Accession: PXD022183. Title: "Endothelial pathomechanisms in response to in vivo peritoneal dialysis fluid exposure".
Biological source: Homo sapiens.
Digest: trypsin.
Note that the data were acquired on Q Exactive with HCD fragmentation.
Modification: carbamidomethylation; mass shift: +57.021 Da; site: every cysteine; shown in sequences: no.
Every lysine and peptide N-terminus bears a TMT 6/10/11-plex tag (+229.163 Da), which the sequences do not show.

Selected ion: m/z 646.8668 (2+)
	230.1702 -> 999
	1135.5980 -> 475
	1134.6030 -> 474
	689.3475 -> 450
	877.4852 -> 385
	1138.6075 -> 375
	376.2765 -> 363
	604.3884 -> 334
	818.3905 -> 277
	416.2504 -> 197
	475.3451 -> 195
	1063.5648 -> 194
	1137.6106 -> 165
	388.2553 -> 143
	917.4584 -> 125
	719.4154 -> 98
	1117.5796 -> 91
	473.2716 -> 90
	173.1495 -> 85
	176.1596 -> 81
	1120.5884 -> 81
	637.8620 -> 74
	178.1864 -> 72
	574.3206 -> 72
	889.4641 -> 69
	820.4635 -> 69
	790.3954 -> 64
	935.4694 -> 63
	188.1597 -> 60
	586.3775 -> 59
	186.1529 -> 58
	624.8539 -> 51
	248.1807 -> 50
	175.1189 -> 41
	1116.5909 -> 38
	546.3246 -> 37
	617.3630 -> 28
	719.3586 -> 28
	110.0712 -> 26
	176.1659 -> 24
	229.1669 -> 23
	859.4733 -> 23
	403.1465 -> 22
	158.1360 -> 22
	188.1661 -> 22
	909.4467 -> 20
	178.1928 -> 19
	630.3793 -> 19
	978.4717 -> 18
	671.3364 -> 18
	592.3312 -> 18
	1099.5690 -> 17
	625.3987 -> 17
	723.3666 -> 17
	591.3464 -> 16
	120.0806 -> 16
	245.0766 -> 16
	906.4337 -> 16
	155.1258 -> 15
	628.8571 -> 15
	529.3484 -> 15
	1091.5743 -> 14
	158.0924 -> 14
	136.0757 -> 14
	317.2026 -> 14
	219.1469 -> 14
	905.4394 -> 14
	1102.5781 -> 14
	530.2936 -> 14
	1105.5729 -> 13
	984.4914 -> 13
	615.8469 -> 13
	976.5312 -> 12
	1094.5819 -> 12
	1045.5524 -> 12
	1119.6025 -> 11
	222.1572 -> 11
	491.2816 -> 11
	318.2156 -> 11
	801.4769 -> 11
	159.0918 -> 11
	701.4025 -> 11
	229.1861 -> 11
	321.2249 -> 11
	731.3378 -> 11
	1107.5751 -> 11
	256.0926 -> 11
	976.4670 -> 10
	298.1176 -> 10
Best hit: WGTDEVK (99%)
Mods: only the fixed ones; Molecular formula: C53[13C]8H95N11[15N]2O17; Monoisotopic mass: 1291.7178 Da; Precursor mass error: +1.0 ppm; Matched intensity: 57%; Cleavages seen: 6 of 6; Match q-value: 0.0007; Organism: Homo sapiens; Precursor neutral mass: 1291.719 Da; Residues the ladder does not order: none
Peak identities: 159.0918 (imm(W)), 230.1702 (tag ion), 245.0766 (DE internal), 376.2765 (y1), 388.2553 (a1), 403.1465 (GTDE internal), 416.2504 (b1), 473.2716 (b2), 475.3451 (y2), 546.3246 (a3), 574.3206 (b3), 586.3775 (y3-18), 604.3884 (y3), 637.8620 (prec-18^2+), 671.3364 (b4-18), 689.3475 (b4), 701.4025 (y4-18), 719.4154 (y4), 790.3954 (a5), 818.3905 (b5), 820.4635 (y5), 859.4733 (y6-18), 877.4852 (y6), 889.4641 (a6), 917.4584 (b6)